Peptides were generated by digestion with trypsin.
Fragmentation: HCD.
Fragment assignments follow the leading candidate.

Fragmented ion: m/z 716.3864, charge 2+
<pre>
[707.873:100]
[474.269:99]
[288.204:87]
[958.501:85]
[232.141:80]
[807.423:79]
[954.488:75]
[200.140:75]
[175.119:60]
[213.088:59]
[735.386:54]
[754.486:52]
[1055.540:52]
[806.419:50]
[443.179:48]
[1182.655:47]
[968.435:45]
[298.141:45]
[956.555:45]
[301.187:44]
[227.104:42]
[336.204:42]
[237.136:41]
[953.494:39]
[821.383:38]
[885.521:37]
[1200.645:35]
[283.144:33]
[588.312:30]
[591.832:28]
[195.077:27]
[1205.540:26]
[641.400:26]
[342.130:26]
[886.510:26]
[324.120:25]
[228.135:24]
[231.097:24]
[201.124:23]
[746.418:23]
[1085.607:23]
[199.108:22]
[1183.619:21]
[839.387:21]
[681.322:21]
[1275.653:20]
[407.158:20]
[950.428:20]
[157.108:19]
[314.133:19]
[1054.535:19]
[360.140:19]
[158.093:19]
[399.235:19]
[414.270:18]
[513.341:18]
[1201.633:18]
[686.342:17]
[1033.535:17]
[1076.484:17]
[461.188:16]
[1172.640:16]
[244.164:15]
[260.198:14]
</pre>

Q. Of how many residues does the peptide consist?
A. Its length is 12 residues.

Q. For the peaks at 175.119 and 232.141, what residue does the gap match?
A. Measured gap 57.022 versus residue mass 57.021: a match to glycine (G).

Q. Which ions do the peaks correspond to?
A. 157.108 is y1-H2O | 158.093 is y1-NH3 | 175.119 is y1 | 232.141 is y2 | 399.235 is b3 | 474.269 is y4 | 686.342 is y6 | 707.873 is p-NH3++ | 746.418 is b6 | 958.501 is b8 | 1033.535 is y9 | 1172.640 is a10 | 1200.645 is b10 | 1275.653 is y11

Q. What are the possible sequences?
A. RIEFSLPDLEGR
Estimated probability: 99%

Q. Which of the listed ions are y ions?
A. y1, y2, y4, y6, y9 and y11.

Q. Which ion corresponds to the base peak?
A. That peak, m/z 707.873, is p-NH3++: the whole peptide after loss of ammonia.

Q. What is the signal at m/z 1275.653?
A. The m/z 1275.653 peak is y11, meaning the last 11 residues (IEFSLPDLEGR), charge 1+.

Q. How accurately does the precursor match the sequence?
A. With a calculated m/z of 716.3832, the error comes to +4.5 ppm.